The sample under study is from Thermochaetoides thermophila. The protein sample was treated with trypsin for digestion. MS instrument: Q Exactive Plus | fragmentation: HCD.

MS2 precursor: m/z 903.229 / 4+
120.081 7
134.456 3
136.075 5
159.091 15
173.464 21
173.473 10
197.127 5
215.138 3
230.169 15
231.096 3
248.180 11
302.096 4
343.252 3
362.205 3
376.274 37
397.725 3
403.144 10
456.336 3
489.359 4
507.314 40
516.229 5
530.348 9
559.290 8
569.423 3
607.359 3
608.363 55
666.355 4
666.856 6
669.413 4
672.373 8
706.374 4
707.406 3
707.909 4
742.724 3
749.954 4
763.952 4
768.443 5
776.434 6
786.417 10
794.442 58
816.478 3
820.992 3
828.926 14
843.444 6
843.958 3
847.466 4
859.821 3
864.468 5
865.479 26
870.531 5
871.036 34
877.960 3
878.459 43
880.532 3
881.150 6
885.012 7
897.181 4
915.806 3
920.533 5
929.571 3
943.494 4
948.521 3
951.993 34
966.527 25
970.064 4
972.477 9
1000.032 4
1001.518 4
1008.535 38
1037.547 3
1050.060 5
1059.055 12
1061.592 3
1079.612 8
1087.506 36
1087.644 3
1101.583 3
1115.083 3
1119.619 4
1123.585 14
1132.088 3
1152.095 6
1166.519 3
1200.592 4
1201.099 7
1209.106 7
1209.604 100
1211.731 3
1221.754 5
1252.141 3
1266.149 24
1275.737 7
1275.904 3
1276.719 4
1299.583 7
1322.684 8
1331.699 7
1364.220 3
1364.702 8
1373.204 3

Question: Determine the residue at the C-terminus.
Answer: It is lysine (K).

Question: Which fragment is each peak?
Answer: y1+ 376.274, y2+ 507.314, y3+ 608.363, y4+ 794.442, y4++ 397.725, y5+ 865.479, y6+ 966.527, y7+ 1079.612, b3+ 559.290, b4+ 672.373, b5+ 786.417, b6+ 843.444, b7+ 972.477, b8+ 1087.506, b10+ 1299.583, b11++ 828.926, b12++ 878.459, b13++ 951.993, b14++ 1008.535, b15++ 1059.055, b16++ 1123.585, b17++ 1152.095, b18++ 1209.604, b19++ 1266.149, b20++ 1322.684, b21++ 1373.204, y4-H2O+ 776.434, y5-H2O+ 847.466, y6-H2O+ 948.521, y7-H2O+ 1061.592, b14-NH3++ 1000.032, b15-H2O++ 1050.060, b18-H2O++ 1200.592, b18-NH3++ 1201.099, b21-H2O++ 1364.220, b21-NH3++ 1364.702, int LT-H2O 197.127, int LT 215.138, int TE 231.096, int GED 302.096, int FLT 362.205, int TEGD 403.144, int PDK[TMT6plex]V 669.413, int PDK[TMT6plex]VF 816.478, imm(F) 120.081, imm(W) 159.091, tag ion 230.169

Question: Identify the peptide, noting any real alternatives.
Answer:
1) [TMT6plex]-EAEINGEDPDK[TMT6plex]VFLTEGDILTAWTMK[TMT6plex] (99%)

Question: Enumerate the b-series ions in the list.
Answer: b3, b4, b5, b6, b7, b8, b10, b11, b12, b13, b14, b15, b16, b17, b18, b19, b20 and b21.

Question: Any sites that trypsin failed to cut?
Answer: 1 missed: after K11.